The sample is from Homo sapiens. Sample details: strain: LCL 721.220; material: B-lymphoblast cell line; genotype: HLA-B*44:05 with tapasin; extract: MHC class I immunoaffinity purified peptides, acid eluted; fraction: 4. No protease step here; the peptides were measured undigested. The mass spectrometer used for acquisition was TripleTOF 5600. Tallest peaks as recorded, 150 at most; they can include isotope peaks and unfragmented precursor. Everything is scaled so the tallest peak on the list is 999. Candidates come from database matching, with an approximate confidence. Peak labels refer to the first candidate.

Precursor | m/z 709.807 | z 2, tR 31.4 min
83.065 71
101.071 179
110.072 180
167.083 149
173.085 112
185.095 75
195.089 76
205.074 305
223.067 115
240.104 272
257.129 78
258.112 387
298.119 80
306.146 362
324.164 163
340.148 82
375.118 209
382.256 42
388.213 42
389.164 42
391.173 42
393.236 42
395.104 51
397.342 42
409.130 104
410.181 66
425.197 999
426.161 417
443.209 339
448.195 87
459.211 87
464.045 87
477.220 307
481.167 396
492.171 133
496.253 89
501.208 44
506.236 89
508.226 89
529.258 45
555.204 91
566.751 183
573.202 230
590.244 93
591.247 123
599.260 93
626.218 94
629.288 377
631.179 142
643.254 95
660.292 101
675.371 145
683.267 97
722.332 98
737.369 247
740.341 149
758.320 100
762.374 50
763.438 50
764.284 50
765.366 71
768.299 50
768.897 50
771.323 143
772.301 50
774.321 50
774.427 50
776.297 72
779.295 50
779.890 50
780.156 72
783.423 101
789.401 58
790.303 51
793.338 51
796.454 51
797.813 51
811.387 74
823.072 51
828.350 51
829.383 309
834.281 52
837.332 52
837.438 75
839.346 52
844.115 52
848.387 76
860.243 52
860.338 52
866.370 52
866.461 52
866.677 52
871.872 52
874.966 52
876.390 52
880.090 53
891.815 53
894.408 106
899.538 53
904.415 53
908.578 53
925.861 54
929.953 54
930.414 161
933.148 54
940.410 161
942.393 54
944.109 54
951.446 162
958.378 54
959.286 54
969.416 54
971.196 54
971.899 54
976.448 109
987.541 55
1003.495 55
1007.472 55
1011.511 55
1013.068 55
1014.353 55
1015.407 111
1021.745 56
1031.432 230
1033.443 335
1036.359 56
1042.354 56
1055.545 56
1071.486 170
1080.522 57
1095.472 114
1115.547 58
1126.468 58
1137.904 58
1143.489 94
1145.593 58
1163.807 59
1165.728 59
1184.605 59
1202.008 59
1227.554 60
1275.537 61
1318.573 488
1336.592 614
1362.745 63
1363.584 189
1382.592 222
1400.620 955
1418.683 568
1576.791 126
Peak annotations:
* 306.146 = y2 +TW
* 443.209 = y3 +H
* 829.383 = y7
* 1033.443 = y9 +GM(+15.99)
* 258.112 = b2 +QE
* 790.303 = b7
* 425.197 = y3-H2O
* 740.341 = y6-H2O
* 811.387 = y7-H2O
* 508.226 = y9-H2O^2
* 1143.489 = y10-H2O
* 426.161 = b4-NH3
* 573.202 = b5-NH3
* 643.254 = b6-H2O
* 772.301 = b7-H2O
* 958.378 = b9-H2O
* 1095.472 = b10-H2O
* 101.071 = a1
* 110.072 = immonium H
ID: QEQGM(+15.99)AESVHTW
Match probability: 90%
PTMs: oxidation on M5
Explained intensity: 24%
Cleavages seen: 6 of 11
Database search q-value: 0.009